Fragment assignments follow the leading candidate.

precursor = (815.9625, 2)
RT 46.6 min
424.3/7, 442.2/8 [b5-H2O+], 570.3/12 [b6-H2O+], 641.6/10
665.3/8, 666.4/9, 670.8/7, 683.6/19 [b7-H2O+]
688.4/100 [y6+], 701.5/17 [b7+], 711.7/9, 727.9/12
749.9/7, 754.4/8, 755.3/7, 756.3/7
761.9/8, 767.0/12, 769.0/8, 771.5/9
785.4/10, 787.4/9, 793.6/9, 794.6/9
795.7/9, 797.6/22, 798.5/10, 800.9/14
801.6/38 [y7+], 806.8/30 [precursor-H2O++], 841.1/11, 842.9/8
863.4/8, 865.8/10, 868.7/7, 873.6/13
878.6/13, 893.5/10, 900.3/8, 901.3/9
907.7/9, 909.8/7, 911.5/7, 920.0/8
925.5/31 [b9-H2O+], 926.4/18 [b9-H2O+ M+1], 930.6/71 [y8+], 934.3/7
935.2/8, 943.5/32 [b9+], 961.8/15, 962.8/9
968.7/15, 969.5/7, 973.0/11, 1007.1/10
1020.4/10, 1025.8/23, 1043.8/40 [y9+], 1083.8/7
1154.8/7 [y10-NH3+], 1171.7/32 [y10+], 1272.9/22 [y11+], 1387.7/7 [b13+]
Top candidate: TGSLTQLEIPLSFPK [99%]
Calculated mass: 1629.8978 Da | Mass error: +7.8 ppm | Share of listed intensity explained: 51% | Protein: ATP F0F1 synthase subunit alpha (FEF30_02985, A0ABD4SWP4) | Species: Mesomycoplasma hyopneumoniae

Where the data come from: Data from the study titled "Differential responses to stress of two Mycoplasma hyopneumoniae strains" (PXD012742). Organisms in this study: Mesomycoplasma hyopneumoniae J and Mesomycoplasma hyopneumoniae 7448. Enzyme: trypsin. How were the spectra acquired? On LTQ Orbitrap Elite, using CID. Fragment m/z values are accurate only to about 0.5.